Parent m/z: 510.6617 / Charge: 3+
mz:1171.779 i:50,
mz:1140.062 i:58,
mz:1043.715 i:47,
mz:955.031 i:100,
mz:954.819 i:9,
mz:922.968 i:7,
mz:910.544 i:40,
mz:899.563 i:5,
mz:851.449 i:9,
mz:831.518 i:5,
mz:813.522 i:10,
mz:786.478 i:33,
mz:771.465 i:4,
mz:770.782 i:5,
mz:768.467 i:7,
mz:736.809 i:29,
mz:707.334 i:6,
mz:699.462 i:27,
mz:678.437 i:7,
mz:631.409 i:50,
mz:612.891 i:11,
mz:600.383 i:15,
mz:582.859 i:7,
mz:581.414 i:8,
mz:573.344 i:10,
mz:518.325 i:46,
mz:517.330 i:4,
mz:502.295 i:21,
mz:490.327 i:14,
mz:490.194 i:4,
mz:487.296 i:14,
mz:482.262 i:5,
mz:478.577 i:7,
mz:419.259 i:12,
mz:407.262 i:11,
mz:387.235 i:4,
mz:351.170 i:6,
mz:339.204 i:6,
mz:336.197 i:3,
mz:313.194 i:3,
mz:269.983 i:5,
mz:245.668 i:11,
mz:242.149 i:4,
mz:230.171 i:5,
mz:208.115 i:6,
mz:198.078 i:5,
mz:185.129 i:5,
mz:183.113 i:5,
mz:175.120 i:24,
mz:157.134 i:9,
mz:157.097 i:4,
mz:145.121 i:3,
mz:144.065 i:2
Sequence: [TMTpro]-NVLISVLQAIR
Probability correct: 99%
PTMs: a TMTpro tag on the N-terminus
Formula: C63[13C]7H125N17[15N]2O18
Monoisotopic mass: 1528.9626 Da
Matched intensity: 32%
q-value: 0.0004
Protein: Cytoplasmic FMR1-interacting protein 2 (CYFIP2, Q96F07)
Order not fixed by the main ion series: Q8-I10
Assigned peaks: y1+ at 175.120 | b1+ at 419.259 | y4+ at 487.296 | a2+ at 490.327 | b2+ at 518.325 | y5+ at 600.383 | b3+ at 631.409 | y6+ at 699.462 | y7-H2O+ at 768.467 | y7+ at 786.478 | b5-H2O+ at 813.522 | b5+ at 831.518 | y8+ at 899.563

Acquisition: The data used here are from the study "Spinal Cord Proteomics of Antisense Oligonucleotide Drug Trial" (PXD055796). The material is from Homo sapiens. Sample details: run type: fraction series; material: spinal cord tissue; extract: high-pH reversed-phase peptide fraction; fraction: 58. Digestion of the proteins employed trypsin. Fragmentation was carried out by HCD, with Orbitrap Astral as the instrument.